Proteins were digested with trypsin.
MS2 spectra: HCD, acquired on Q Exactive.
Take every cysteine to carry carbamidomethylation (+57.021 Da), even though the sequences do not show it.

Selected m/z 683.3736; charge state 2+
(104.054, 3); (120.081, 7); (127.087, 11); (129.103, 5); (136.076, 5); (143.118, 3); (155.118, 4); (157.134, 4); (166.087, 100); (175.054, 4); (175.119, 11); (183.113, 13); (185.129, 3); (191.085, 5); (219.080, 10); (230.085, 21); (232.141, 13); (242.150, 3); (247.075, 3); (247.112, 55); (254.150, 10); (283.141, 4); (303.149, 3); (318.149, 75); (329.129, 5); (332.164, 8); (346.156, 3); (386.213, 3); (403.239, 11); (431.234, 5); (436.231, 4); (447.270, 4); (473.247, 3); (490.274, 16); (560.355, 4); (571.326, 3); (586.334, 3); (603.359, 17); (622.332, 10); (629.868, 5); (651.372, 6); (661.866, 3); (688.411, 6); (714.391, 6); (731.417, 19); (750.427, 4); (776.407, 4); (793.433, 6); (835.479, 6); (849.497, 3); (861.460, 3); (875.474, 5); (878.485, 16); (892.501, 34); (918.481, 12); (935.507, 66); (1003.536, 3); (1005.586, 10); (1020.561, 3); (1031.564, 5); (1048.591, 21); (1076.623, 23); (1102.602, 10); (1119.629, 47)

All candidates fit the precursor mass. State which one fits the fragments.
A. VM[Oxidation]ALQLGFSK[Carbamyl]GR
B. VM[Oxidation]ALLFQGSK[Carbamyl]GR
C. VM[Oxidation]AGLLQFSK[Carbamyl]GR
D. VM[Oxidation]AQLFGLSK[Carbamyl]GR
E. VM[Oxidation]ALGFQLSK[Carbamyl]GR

E fits best.

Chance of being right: 0.90
Interpreted peaks:
ion	m/z
imm. M	104.054
imm. F	120.081
internal AL-CO	157.134
y1	175.119
b2-CH4SO	183.113
internal AL	185.129
internal M[Oxidation]A-CO	191.085
internal M[Oxidation]A	219.080
y2	232.141
internal QL	242.150
b2	247.112
b3-CH4SO	254.150
b3	318.149
internal M[Oxidation]AL	332.164
y3-NH3	386.213
y3	403.239
b4	431.234
y4-NH3	473.247
y4	490.274
b6-CH4SO	571.326
y5-NH3	586.334
y5	603.359
precursor-CH4SO^2	651.372
y6-NH3	714.391
y6	731.417
y7-NH3	861.460
y7	878.485
y8-NH3	918.481
y8	935.507
y9-NH3	1031.564
y9	1048.591
y10-NH3	1102.602
y10	1119.629